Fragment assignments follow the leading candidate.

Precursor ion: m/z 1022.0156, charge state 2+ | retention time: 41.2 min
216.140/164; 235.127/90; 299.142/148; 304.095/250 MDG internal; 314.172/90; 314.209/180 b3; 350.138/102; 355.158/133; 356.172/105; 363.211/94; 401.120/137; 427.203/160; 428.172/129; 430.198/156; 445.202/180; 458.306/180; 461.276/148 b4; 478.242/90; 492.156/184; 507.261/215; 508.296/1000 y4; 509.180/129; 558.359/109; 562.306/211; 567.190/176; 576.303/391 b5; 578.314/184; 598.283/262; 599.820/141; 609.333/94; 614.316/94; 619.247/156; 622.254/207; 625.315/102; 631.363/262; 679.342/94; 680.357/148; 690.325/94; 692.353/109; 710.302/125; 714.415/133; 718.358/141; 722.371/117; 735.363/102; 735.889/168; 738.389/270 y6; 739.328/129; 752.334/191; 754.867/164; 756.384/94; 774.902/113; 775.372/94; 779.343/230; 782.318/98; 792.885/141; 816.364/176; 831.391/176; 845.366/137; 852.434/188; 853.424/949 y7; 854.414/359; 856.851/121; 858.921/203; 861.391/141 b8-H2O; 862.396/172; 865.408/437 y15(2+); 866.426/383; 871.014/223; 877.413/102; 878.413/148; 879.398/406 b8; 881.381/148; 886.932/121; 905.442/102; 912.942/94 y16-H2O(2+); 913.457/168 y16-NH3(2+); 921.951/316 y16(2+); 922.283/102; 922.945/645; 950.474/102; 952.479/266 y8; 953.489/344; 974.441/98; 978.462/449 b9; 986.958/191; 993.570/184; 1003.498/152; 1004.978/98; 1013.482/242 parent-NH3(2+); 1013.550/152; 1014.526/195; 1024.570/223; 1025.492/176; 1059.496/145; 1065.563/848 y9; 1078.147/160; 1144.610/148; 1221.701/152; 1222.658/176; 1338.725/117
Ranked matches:
1. TVIFDMDGVIVDTEPVHR	99%
PTMs: none
Precursor mass error: +1.2 ppm
Intensity explained: 33%
Bonds covered: 10 of 17
Neutral mass: 2042.017 Da
Order not fixed by the main ion series: T1-V2, M6-G8, T13-E14, P15-R18

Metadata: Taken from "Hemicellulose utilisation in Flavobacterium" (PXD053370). Sample species: Flavobacterium sp. F52. Recorded for this sample: material: whole cells; medium: minimal A medium with glucose. For digestion, trypsin was used. The data come from Orbitrap Fusion.